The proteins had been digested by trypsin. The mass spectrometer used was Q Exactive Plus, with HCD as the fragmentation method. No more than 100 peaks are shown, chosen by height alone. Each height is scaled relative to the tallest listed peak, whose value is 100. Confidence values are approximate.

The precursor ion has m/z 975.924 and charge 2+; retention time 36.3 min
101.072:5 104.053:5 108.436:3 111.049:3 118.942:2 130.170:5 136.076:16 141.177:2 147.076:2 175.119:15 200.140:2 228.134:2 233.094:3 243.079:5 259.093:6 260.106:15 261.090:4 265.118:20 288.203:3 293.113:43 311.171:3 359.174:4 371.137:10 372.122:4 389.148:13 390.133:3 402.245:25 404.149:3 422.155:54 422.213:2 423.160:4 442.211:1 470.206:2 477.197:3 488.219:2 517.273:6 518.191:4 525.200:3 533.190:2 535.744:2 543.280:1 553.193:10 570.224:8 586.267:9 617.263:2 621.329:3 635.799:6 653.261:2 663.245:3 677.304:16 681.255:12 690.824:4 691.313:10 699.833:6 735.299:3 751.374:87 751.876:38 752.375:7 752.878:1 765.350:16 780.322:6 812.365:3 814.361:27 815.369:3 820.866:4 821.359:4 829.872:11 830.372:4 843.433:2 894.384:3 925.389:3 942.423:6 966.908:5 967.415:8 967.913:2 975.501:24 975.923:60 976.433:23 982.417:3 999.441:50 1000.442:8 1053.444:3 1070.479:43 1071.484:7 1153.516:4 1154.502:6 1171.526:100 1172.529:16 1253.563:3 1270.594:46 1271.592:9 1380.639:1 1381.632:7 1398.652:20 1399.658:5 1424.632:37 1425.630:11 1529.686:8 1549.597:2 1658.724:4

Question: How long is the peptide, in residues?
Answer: The peptide is 16 residues long.

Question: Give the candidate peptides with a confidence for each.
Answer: YEEMQVTAGQHC(cam)DNLR
Confidence in the match: very strong, 99%
Could also be: none

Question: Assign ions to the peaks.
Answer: 175.119 y(1); 288.203 y(2); 402.245 y(3); 517.273 y(4); 677.304 y(5); 814.361 y(6); 942.423 y(7); 999.441 y(8); 1070.479 y(9); 535.744 y(9)++; 1171.526 y(10); 586.267 y(10)++; 1270.594 y(11); 635.799 y(11)++; 1398.652 y(12); 699.833 y(12)++; 1529.686 y(13); 765.350 y(13)++; 1658.724 y(14); 829.872 y(14)++; 894.384 y(15)++; 293.113 b(2); 422.155 b(3); 553.193 b(4); 681.255 b(5); 780.322 b(6); 1549.597 b(13); 925.389 y(7)-NH3; 982.417 y(8)-NH3; 1053.444 y(9)-NH3; 1153.516 y(10)-H2O; 1154.502 y(10)-NH3; 1253.563 y(11)-NH3; 1380.639 y(12)-H2O; 1381.632 y(12)-NH3; 690.824 y(12)-H2O++; 691.313 y(12)-NH3++; 820.866 y(14)-H2O++; 404.149 b(3)-H2O; 663.245 b(5)-H2O; 265.118 a(2); 525.200 a(4); 653.261 a(5); 967.415 precursor-NH3++; 975.923 precursor++; 200.140 QV-CO internal; 228.134 QV internal; 233.094 EM-CO internal; 243.079 EM-H2O internal; 259.093 EE internal; 260.106 MQ internal; 261.090 EM internal; 359.174 MQV internal; 371.137 EMQ-H2O internal; 372.122 EEM-H2O internal; 389.148 EMQ internal; 390.133 EEM internal; 488.219 EMQV internal; 518.191 EEMQ internal; 101.072 imm(Q); 104.053 imm(M); 136.076 imm(Y); 423.160 b(3) M+1; 815.369 y(6) M+1; 830.372 y(14)++ M+1; 967.913 precursor-NH3++ M+1; 976.433 precursor++ M+1; 1000.442 y(8) M+1; 1071.484 y(9) M+1; 1172.529 y(10) M+1; 1271.592 y(11) M+1; 1399.658 y(12) M+1